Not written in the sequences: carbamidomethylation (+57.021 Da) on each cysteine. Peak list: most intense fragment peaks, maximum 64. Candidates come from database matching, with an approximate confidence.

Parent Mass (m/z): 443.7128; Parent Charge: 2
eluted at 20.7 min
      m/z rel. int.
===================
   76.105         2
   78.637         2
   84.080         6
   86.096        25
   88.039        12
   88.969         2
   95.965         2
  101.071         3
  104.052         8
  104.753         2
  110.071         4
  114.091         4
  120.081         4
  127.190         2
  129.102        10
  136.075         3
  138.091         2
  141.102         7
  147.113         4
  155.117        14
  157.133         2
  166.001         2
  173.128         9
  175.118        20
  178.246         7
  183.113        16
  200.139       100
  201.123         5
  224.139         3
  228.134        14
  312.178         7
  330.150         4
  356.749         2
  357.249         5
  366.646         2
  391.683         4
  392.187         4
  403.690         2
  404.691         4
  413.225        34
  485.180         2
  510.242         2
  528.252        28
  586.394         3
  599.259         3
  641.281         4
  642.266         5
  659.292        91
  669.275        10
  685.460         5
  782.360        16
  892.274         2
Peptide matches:
* NIMDTHR | 99%
Mods: none | Elemental formula: C35H59N13O12S | Matched intensity: 67% | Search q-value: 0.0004 | Neutral mass: 885.411 Da | Residues the ladder does not order: N1-I2
Interpreted peaks: 86.096 (imm(L/I)), 88.039 (imm(D)), 104.052 (imm(M)), 110.071 (imm(H)), 175.118 (y1), 200.139 (a2), 228.134 (b2), 312.178 (y2), 330.150 (y5^2), 413.225 (y3), 485.180 (int(MDTH)), 510.242 (y4-H2O), 528.252 (y4), 641.281 (y5-H2O), 642.266 (y5-NH3), 659.292 (y5)

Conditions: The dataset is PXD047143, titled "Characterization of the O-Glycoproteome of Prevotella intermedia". This one is from Prevotella intermedia ATCC 25611 = DSM 20706. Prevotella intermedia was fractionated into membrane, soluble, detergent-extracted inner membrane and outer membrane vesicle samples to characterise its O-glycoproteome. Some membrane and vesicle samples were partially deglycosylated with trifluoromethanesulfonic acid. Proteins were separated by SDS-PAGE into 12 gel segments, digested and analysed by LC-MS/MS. Sample conditions: strain: ATCC 25611. Proteolytic enzyme: trypsin. The measurements were made on Orbitrap Fusion Lumos.